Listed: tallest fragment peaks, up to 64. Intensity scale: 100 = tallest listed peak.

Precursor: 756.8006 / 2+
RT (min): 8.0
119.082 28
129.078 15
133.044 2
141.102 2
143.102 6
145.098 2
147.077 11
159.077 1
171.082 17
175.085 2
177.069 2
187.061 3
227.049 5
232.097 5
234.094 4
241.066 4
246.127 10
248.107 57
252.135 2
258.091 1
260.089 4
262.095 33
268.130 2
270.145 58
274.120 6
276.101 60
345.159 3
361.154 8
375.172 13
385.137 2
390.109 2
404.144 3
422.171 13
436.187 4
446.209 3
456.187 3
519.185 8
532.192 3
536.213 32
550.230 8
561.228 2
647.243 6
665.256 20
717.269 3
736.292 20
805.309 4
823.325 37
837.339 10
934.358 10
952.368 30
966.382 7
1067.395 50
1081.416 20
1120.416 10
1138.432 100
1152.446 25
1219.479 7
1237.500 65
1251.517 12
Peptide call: TC(pam)VADESAENC(cam)DK, favoured, 75% or other, outside chance, 25%
Ions assigned: 1138.432 -> y10 | 1237.500 -> y11 | 276.101 -> b2 | 248.107 -> a2 | 1067.395 -> y9 | 823.325 -> y7 | 536.213 -> y4 | 952.368 -> y8 | 736.292 -> y6 | 665.256 -> y5 | 375.172 -> b3 | 422.171 -> y3 | 934.358 -> y8-H2O | 246.127 -> C(pam)V-CO internal | 1120.416 -> y10-H2O | 519.185 -> y4-NH3 | 1219.479 -> y11-H2O | 647.243 -> y5-H2O | 274.120 -> C(pam)V internal | 805.309 -> y7-H2O | 446.209 -> b4 | 345.159 -> C(pam)VA internal | 390.109 -> NC(cam)D internal | 561.228 -> b5 | 133.044 -> immonium C(cam) | 258.091 -> b2-H2O | 159.077 -> SA internal

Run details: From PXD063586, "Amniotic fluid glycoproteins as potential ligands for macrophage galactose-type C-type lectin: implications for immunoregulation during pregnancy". Organism(s): Homo sapiens. Experimental condition: material: amniotic fluid. For digestion, trypsin was used. Instrument | Orbitrap Exploris 480.